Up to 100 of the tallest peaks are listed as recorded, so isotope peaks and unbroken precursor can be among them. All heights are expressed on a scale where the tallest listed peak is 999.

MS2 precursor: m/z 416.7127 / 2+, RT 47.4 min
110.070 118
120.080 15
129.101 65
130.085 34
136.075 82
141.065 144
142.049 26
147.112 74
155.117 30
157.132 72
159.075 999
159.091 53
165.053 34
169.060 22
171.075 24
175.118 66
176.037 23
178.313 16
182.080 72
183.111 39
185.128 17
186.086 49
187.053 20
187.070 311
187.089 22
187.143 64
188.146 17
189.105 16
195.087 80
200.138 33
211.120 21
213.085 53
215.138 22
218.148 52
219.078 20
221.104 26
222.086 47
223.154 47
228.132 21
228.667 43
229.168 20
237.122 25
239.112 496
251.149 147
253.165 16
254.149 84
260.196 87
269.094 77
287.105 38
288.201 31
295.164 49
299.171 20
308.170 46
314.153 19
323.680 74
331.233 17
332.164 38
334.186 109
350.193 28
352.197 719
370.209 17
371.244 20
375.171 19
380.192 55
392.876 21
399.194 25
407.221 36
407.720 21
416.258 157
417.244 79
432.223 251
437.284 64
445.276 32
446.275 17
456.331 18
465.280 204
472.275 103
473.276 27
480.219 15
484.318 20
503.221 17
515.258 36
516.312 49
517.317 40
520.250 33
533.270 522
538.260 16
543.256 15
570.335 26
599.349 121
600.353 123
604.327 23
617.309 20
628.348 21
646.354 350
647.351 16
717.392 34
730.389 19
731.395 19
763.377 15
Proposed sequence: DAITHLY
Assignment confidence: confident, 99%
Modified residues: none; Precursor mass error: -2.2 ppm; Matched intensity: 63%; Backbone bonds with an ion: 6 of 6; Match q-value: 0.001; Measured neutral mass: 831.411 Da; Peptide ends: one end was not made by the enzyme; Residues whose order the peaks leave open: none
Ion assignments: y1 at 182.080, y2 at 295.164, y3 at 432.223, y4 at 533.270, y5 at 646.354, y5++ at 323.680, y6 at 717.392, b2 at 187.070, b5 at 538.260, y4-H2O at 515.258, y5-H2O at 628.348, y6-H2O++ at 350.193, b2-H2O at 169.060, b5-H2O at 520.250, a2 at 159.075, int AI-CO at 157.132, int AI at 185.128, int IT-CO at 187.143, int TH-CO at 211.120, int IT at 215.138, int TH-H2O at 221.104, int HL-CO at 223.154, int TH at 239.112, int HL at 251.149, int ITH-H2O at 334.186, int ITH at 352.197, int ITHL at 465.280, Imm-H at 110.070, Imm-Y at 136.075, int IT-CO isotope at 188.146

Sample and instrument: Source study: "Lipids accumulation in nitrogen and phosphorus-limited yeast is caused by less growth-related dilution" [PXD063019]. Organisms in this study: Yarrowia lipolytica and Rhodotorula toruloides. The sample: strain: IFO0880; material: cells; method: label-free data-dependent acquisition, Orbitrap Fusion Lumos. The peptides result from digestion with trypsin. Precursors were fragmented using HCD.